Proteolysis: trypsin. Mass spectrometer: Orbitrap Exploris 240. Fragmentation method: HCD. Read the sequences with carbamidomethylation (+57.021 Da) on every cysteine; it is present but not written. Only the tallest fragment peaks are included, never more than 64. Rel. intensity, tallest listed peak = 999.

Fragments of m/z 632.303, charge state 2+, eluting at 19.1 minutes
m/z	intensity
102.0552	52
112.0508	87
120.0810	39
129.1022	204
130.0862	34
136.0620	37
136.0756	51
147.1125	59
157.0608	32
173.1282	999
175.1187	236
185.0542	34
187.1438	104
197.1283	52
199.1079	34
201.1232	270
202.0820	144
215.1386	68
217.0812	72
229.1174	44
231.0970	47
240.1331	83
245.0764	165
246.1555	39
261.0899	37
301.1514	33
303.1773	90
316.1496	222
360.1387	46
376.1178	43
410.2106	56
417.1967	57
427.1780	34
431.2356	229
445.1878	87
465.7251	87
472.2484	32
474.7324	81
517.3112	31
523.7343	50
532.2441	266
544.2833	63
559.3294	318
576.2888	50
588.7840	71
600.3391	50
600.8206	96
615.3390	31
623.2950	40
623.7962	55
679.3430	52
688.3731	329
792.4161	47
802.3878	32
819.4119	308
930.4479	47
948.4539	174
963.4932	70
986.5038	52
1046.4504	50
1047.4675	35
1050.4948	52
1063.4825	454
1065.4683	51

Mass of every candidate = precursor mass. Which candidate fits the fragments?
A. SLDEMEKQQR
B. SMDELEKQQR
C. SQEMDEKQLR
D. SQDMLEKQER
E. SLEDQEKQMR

A, SLDEMEKQQR. Matching b and y ions: 15 for A, 7 for B, 2 for C, 2 for D and 8 for E.

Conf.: high, 99%
Fragment matches: E immonium 102.06, a2 173.13, y1 175.12, b2 201.12, internal DE-CO 217.08, internal LD 229.12, internal DE 245.08, internal EM 261.09, y2 303.18, b3 316.15, internal DEM 376.12, y6++ 410.21, a4 417.20, b4-H2O 427.18, y3 431.24, b4 445.19, y7-H2O++ 465.73, y7++ 474.73, y8-NH3++ 523.73, y8++ 532.24, y4 559.33, y9++ 588.78, prec-H2O++ 623.30, prec-H2O++ 13C 623.80, y5 688.37, y6-NH3 802.39, y6 819.41, y7-H2O 930.45, y7 948.45, y8-NH3 1046.45, y8 1063.48